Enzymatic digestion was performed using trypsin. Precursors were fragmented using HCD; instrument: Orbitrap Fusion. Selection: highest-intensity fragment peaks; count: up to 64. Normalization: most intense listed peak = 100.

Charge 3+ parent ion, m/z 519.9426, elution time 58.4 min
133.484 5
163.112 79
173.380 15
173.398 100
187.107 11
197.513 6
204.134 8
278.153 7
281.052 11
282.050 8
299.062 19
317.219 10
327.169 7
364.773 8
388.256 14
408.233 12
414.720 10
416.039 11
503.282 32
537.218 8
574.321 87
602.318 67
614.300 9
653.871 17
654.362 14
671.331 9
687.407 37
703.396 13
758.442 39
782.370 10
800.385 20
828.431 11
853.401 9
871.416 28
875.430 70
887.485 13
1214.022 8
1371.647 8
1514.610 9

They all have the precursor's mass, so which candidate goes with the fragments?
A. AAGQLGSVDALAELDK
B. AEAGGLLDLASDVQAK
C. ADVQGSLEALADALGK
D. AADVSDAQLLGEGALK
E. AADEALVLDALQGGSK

C, ADVQGSLEALADALGK. Matches among the b and y ions: 0 for A, 0 for B, 11 for C, 4 for D and 0 for E.

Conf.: 99%
Identified fragments: 204.134 -> y2 +GK | 317.219 -> y3 +L | 388.256 -> y4 +A | 503.282 -> y5 +D | 574.321 -> y6 +A | 687.407 -> y7 +L | 758.442 -> y8 +A | 887.485 -> y9 +E | 671.331 -> b7 | 800.385 -> b8 +E | 871.416 -> b9 +A | 187.107 -> y2-NH3 | 782.370 -> b8-H2O | 853.401 -> b9-H2O